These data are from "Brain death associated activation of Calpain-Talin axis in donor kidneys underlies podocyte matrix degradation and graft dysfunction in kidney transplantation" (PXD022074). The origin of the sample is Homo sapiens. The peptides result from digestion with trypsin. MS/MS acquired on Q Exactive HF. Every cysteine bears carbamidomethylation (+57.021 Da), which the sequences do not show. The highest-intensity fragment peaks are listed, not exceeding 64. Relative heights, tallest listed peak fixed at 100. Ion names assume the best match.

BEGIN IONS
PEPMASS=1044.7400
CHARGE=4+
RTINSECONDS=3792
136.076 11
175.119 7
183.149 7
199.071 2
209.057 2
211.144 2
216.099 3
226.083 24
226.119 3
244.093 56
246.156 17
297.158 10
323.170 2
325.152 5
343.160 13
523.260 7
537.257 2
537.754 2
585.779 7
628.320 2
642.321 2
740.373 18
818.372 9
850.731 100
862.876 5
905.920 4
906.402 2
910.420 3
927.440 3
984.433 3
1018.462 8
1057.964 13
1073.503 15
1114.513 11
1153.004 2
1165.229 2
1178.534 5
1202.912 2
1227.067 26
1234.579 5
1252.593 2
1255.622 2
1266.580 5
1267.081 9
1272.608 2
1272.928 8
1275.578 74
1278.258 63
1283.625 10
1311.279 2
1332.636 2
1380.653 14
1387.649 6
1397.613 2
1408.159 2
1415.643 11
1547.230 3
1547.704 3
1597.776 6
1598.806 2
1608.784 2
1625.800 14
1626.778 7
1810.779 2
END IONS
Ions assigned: imm(Y) = 136.076, y1 = 175.119, int(PL-28) = 183.149, int(PL) = 211.144, a2 = 216.099, b2-18 = 226.083, int(PQ) = 226.119, b2 = 244.093, y2 = 246.156, int(PPQ) = 323.170, b3-18 = 325.152, b3 = 343.160, y6 = 740.373, y20(3+) = 818.372, y21(3+) = 850.731, y14(2+) = 862.876, y16(2+) = 984.433, y8 = 1018.462, y17(2+) = 1057.964, y18(2+) = 1114.513, y19(2+) = 1178.534, y31(3+) = 1202.912, y20(2+) = 1227.067, b12-18 = 1234.579, b12 = 1252.593, y21-18(2+) = 1266.580, y21-17(2+) = 1267.081, y21(2+) = 1275.578, y33(3+) = 1278.258, y34(3+) = 1311.279, y23(2+) = 1380.653, b13 = 1415.643, b15-17 = 1608.784, b15 = 1625.800
Leading candidate: ENVPENSRPATGYPLPPQIFNESQYRGDYDAFFEAR isolated at M+1 (0.85); alternatively anything else (0.15)
Modifications: none; Elemental formula: C187H268N50O60; Protein's organism: Homo sapiens; Order not fixed by the main ion series: E1-N2, P4-E5, N6-G12, P14-L15, N21-E22, S23-D28, Y29-D30, A31-E34